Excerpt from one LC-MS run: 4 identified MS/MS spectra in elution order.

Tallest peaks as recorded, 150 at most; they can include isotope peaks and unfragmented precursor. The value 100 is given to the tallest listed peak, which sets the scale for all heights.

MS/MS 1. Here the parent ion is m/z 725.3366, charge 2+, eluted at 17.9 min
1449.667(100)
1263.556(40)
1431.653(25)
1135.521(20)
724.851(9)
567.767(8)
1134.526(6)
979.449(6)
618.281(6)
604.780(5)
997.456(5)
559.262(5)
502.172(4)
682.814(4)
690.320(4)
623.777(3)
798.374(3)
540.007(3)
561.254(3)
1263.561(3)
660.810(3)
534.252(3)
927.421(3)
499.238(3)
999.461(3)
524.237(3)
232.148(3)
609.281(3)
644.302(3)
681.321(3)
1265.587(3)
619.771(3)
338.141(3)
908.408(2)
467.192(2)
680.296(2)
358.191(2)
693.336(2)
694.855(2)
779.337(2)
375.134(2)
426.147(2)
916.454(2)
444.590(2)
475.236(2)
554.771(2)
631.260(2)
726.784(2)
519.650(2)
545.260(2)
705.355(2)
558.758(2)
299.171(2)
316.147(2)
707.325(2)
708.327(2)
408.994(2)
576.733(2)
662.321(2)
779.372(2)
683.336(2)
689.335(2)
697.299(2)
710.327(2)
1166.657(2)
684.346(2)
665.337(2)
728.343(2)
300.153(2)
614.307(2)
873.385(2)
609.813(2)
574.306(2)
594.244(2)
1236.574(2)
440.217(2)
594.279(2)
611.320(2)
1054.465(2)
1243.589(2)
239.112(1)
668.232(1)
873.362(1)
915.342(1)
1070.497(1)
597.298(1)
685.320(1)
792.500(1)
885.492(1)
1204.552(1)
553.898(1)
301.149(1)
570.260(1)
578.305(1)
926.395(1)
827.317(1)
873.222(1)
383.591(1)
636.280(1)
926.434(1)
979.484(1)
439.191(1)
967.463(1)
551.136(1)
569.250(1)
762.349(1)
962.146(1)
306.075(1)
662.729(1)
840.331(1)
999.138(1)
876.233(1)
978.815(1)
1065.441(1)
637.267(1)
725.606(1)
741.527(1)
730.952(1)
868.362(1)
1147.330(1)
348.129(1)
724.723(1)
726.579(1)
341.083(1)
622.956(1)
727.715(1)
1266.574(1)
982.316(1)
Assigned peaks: [(316.15, "y3"), (524.24, "y5"), (660.81, "y12(2+)"), (611.32, "b5"), (926.43, "b8"), (997.46, "b9"), (499.24, "b9(2+)"), (1134.53, "b10"), (567.77, "b10(2+)"), (1263.56, "b11"), (594.28, "b5-NH3"), (708.33, "b6-H2O"), (779.37, "b7-H2O"), (908.41, "b8-H2O"), (979.45, "b9-H2O"), (558.76, "b10-H2O(2+)"), (559.26, "b10-NH3(2+)"), (623.78, "b11-NH3(2+)"), (1449.67, "parent")]
Match: EPIRDDAEAHEPA
Chance of being right: 90%
Modified residues: none
Precursor mass error: +3.8 ppm

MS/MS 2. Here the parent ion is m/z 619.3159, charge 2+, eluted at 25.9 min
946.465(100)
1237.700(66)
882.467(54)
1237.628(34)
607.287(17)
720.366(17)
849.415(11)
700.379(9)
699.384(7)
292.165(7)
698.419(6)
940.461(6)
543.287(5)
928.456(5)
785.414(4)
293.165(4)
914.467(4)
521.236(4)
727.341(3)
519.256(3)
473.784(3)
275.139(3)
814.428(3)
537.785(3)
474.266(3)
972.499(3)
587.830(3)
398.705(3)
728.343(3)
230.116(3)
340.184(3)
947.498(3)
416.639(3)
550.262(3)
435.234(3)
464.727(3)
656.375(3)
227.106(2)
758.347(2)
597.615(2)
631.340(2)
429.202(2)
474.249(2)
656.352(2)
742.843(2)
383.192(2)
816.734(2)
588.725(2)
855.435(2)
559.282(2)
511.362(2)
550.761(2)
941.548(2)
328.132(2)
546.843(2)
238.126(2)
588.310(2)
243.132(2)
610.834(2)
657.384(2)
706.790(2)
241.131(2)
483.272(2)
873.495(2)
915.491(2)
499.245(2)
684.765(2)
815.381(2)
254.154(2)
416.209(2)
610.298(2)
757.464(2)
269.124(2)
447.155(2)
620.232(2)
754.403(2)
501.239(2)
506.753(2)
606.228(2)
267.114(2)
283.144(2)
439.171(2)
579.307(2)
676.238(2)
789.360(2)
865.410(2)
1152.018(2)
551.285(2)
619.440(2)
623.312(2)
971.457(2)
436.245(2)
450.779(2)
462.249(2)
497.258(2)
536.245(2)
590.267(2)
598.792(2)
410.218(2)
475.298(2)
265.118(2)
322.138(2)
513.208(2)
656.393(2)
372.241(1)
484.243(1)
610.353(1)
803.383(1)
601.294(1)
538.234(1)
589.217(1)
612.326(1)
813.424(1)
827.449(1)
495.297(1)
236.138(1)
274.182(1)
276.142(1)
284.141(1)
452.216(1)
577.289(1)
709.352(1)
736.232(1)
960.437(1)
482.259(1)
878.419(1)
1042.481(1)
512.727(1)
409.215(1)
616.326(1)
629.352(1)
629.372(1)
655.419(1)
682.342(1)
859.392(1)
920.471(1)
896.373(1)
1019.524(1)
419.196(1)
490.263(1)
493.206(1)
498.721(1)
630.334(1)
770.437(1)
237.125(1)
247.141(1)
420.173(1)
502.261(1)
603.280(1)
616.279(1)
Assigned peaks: [(435.23, "y3"), (550.26, "y4"), (607.29, "y5"), (720.37, "y6"), (849.42, "y7"), (946.47, "y8"), (537.79, "y9(2+)"), (292.17, "b2"), (631.34, "b5"), (803.38, "b7"), (543.29, "y5-CH4SO"), (590.27, "y5-NH3"), (656.38, "y6-CH4SO"), (785.41, "y7-CH4SO"), (416.21, "y7-H2O(2+)"), (882.47, "y8-CH4SO"), (928.46, "y8-H2O"), (464.73, "y8-H2O(2+)"), (275.14, "b2-NH3"), (501.24, "b4-NH3"), (610.30, "parent-H2O(2+)"), (1237.63, "parent"), (340.18, "PEL internal"), (276.14, "b2-NH3 M+1"), (657.38, "y6-CH4SO M+1")]
Match: YKPELGDLM[+15.9949]R
Chance of being right: 99%
Modified residues: oxidation on M9
Precursor mass error: -0.0 ppm

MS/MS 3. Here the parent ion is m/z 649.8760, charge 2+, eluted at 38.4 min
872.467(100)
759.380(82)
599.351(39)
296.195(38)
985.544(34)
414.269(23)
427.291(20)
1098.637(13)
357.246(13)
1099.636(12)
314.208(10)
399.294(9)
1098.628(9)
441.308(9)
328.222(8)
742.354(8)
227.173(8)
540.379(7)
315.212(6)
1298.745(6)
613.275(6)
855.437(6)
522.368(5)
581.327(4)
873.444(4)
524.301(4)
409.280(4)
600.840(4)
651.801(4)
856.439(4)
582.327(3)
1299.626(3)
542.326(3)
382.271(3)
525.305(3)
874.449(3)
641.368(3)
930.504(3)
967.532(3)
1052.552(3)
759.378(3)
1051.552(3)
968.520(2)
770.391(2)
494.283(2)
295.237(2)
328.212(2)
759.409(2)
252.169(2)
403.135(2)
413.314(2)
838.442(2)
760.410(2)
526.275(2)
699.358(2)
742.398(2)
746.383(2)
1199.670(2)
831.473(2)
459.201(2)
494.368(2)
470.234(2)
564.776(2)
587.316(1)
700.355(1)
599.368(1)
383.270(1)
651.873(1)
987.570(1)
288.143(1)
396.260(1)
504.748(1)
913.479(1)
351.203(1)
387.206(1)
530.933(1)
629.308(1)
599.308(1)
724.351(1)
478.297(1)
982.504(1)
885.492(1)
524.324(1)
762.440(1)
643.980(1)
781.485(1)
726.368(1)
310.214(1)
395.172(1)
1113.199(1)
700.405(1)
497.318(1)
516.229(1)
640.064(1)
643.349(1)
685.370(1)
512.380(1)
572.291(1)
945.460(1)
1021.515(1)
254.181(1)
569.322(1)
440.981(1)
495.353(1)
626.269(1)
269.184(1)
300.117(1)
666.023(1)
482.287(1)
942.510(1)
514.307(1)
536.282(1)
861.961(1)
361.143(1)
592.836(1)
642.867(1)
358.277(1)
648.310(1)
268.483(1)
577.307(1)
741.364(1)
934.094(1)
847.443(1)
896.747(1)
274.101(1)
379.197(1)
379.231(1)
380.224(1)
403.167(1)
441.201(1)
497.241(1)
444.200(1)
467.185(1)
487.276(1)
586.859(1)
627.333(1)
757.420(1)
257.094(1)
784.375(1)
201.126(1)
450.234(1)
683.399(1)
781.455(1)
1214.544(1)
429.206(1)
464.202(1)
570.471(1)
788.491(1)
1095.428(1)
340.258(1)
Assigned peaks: [(357.25, "y3"), (414.27, "y4"), (542.33, "y5"), (599.35, "y6"), (759.38, "y7"), (872.47, "y8"), (985.54, "y9"), (1098.64, "y10"), (1199.67, "y11"), (201.13, "b2"), (314.21, "b3"), (427.29, "b4"), (540.38, "b5"), (700.41, "b6"), (757.42, "b7"), (885.49, "b8"), (942.51, "b9"), (396.26, "y4-H2O"), (742.35, "y7-NH3"), (855.44, "y8-NH3"), (968.52, "y9-NH3"), (296.20, "b3-H2O"), (409.28, "b4-H2O"), (522.37, "b5-H2O"), (399.29, "a4"), (512.38, "a5"), (641.37, "parent-NH3(2+)"), (1298.75, "parent"), (227.17, "LL internal"), (310.21, "TLL-H2O internal"), (328.22, "TLL internal"), (340.26, "LLL internal"), (387.21, "LLC[+57.0215] internal"), (403.14, "C[+57.0215]GQG internal"), (441.31, "TLLL internal"), (459.20, "LC[+57.0215]GQ internal"), (856.44, "y8-NH3 M+1"), (1099.64, "y10 M+1")]
Match: VTLLLC[+57.0215]GQGPLK
Chance of being right: 99%
Modified residues: carbamidomethylation on C6
Precursor mass error: -4.1 ppm

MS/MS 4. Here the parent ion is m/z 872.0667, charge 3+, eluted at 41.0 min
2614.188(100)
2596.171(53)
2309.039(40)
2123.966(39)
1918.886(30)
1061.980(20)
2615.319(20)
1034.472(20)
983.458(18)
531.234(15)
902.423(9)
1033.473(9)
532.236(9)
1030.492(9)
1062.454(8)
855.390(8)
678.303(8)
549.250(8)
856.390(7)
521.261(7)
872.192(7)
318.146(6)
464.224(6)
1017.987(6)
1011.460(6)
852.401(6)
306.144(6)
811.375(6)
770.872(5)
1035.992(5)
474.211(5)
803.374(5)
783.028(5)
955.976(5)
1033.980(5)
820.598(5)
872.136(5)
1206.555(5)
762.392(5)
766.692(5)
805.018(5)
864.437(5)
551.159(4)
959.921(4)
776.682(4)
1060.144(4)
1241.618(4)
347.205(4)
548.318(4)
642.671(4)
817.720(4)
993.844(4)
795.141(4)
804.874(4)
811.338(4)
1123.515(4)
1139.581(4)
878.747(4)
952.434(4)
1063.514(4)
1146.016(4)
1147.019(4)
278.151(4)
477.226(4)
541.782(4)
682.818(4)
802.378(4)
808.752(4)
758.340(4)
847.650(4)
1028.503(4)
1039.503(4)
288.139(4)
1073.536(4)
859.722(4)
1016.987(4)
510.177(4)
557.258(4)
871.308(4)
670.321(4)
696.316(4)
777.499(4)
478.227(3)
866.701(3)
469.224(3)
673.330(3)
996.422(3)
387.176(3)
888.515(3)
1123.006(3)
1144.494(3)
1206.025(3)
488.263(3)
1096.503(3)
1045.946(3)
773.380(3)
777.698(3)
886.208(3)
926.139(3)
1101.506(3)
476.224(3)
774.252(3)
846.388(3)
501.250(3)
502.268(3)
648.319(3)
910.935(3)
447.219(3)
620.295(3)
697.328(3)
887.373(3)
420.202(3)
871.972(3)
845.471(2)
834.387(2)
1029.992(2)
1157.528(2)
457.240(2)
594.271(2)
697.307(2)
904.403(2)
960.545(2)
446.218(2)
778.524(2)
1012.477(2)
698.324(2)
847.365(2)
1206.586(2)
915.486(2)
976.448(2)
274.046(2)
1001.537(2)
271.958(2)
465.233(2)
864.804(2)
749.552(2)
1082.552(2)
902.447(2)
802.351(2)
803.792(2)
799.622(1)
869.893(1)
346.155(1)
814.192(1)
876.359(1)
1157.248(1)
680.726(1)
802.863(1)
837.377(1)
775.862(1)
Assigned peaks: [(457.24, "y3"), (758.34, "y6"), (855.39, "y7"), (1082.55, "y9"), (541.78, "y9(2+)"), (802.38, "y14(2+)"), (902.42, "y16(2+)"), (1918.89, "y17"), (959.92, "y17(2+)"), (1033.47, "y18(2+)"), (1061.98, "y19(2+)"), (2309.04, "y20"), (306.14, "b3"), (549.25, "b5"), (696.32, "b6"), (811.34, "b7"), (1011.46, "b9"), (837.38, "y7-H2O"), (1029.99, "y19-CH4SO(2+)"), (1146.02, "y20-H2O(2+)"), (288.14, "b3-H2O"), (474.21, "b4-H2O"), (531.23, "b5-H2O"), (678.30, "b6-H2O"), (1144.49, "b21-NH3(2+)"), (278.15, "a3"), (983.46, "a9"), (2614.19, "parent"), (532.24, "b5-H2O M+1"), (856.39, "y7 M+1"), (1033.98, "y18(2+) M+1")]
Match: FGTWGFDLSGM[+15.9949]DTTVKPGEDFYK
Chance of being right: 90%
Modified residues: oxidation on M11
Precursor mass error: +1.9 ppm

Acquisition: The sample comes from Caulobacter vibrioides NA1000. The sample: strain: NA1000; material: whole cells. The digest was prepared with trypsin. Tandem mass spectra were obtained on timsTOF Pro.